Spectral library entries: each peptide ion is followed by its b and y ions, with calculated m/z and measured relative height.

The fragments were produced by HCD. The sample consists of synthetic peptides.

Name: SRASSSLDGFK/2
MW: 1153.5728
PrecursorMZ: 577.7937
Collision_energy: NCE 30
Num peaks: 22
147.113 53 y1
244.140 6 b2
294.181 25 y2
315.178 2 b3
351.203 84 y3
402.210 2 b4
402.696 1 b8++
420.709 7 y8++
431.207 2 b9++
466.230 56 y4
489.242 2 b5
534.278 2 y10++
576.274 14 b6
579.314 3 y5
666.346 4 y6
689.358 44 b7
753.378 2 y7
804.385 100 b8
840.410 15 y8
861.406 58 b9
911.447 12 y9
1008.474 37 b10

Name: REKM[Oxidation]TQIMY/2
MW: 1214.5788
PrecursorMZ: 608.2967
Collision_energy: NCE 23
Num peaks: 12
182.081 8 y1
286.151 4 b2
313.122 27 y2
395.697 5 b6++
426.206 4 y3
452.239 47 b7++
517.760 100 b8++
561.281 7 b4
662.329 3 b5
790.388 15 b6
903.472 33 b7
1034.512 4 b8

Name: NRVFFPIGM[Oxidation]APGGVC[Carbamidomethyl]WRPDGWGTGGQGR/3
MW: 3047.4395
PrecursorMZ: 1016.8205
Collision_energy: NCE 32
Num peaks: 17
175.119 15 y1
271.151 11 b2
370.220 4 b3
381.208 8 b6++
466.261 5 b8++
517.288 6 b4
632.311 4 y7
664.357 20 b5
874.493 7 b7
875.412 100 y9
950.437 22 y18++
981.485 18 b17++
985.956 12 y19++
1087.492 54 y11
1087.525 54 b19++
1149.587 5 b10
1193.052 6 y23++

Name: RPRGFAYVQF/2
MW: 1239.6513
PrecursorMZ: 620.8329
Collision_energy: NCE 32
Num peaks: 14
166.086 36 y1
254.161 10 b2
294.145 19 y2
343.198 6 b6++
410.262 4 b3
424.730 40 b7++
474.264 33 b8++
538.293 100 b9++
685.389 4 b6
848.453 14 b7
947.521 25 b8
987.505 11 y8
1075.580 4 b9
1084.557 17 y9

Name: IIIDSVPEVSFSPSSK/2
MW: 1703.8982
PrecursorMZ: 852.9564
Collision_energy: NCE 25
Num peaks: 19
147.113 3 y1
227.175 18 b2
340.259 3 b3
418.230 7 y4
455.286 6 b4
505.262 3 y5
532.767 3 y10++
542.318 7 b5
641.387 11 b6
652.330 3 y6
683.330 3 y13++
739.362 7 y7
739.872 6 y14++
838.430 3 y8
1064.526 100 y10
1163.594 7 y11
1250.626 6 y12
1365.653 8 y13
1478.737 11 y14

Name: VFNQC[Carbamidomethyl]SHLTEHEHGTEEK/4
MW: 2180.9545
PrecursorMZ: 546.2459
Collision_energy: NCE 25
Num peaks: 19
147.113 1 y1
247.144 10 b2
276.155 4 y2
350.667 2 y6++
483.717 1 y8++
563.267 2 y5
565.246 3 y14+++
598.763 2 y10++
607.932 4 y15+++
636.276 2 b16+++
645.947 100 y16+++
655.305 1 y11++
694.969 60 y17+++
700.326 1 y6
723.834 1 y12++
767.350 3 y13++
829.369 1 y7
847.365 5 y14++
911.395 2 y15++

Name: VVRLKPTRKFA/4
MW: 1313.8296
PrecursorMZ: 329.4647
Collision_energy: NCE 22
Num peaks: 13
199.144 1 b2
237.123 1 y2
240.478 1 y6+++
298.716 1 b5++
355.245 1 b3
360.214 13 y6++
372.905 13 y9+++
405.928 100 y10+++
409.268 4 b10+++
424.261 1 y7++
596.424 2 b5
622.367 1 y5
719.420 1 y6

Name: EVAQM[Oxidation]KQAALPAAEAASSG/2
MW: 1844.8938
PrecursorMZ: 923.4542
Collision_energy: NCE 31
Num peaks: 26
163.071 3 y2
229.118 2 b2
250.103 8 y3
300.155 2 b3
321.140 2 y4
392.178 7 y5
428.214 2 b4
487.242 6 b9++
521.220 3 y6
543.784 10 b10++
575.249 9 b5
627.829 13 b12++
663.348 14 b13++
703.344 2 b6
727.869 34 b14++
760.347 84 y9
763.388 17 b15++
798.906 3 b16++
831.403 3 b7
873.431 19 y10
902.440 14 b8
973.477 27 b9
1086.561 100 b10
1254.651 11 b12
1325.688 3 b13
1454.731 3 b14